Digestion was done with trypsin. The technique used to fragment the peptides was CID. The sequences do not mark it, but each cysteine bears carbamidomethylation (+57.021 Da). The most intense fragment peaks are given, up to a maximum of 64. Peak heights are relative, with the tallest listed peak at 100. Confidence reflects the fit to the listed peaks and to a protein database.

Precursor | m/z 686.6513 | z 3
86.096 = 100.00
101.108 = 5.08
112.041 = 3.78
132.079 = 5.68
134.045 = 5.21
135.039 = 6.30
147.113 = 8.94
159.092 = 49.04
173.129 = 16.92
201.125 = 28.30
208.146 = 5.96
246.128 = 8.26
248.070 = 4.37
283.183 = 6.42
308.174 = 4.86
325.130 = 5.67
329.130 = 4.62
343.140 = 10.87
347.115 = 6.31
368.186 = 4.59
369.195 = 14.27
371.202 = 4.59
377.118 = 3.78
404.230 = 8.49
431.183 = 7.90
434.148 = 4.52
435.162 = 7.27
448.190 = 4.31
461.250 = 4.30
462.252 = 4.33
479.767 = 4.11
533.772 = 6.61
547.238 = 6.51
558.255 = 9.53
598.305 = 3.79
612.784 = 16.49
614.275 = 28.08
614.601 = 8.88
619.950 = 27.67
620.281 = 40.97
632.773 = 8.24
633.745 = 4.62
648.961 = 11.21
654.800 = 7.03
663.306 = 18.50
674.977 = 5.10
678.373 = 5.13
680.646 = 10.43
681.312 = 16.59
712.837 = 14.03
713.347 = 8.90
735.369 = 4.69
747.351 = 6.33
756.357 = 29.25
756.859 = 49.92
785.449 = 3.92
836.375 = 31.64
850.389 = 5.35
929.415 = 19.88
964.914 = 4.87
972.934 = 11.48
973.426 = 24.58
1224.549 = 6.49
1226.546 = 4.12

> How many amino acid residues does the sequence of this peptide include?
It has 17 residues.

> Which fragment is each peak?
mz,ion
147.113,y(1)+
404.230,y(3)+
461.250,y(4)+
598.305,y(5)+
735.369,y(6)+
368.186,y(6)++
850.389,y(7)+
1224.549,y(10)+
612.784,y(10)++
663.306,y(11)++
712.837,y(12)++
756.357,y(13)++
836.375,y(14)++
929.415,y(15)++
972.934,y(16)++
201.125,b(2)+
547.238,b(4)+
654.800,y(11)-NH3++
747.351,y(13)-H2O++
369.195,b(3)-H2O+
173.129,a(2)+
680.646,precursor-H2O+++
248.070,int. CS
347.115,int. WC
434.148,int. SWC
448.190,int. CSVT
86.096,Imm-L/I
101.108,Imm-K
159.092,Imm-W
756.859,y(13)++ 13C

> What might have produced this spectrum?
ISWCSVTPNYDHHGAWK
Probability correct: 99%
Alternative assignments: none

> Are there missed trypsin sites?
Zero.

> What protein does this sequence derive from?
Seminal plasma protein HSP-1 (P81121), residues 102 to 118 (shared; other genes: 3).

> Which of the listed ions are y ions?
y1, y3, y4, y5, y6, y7, y10, y11, y12, y13, y14, y15 and y16.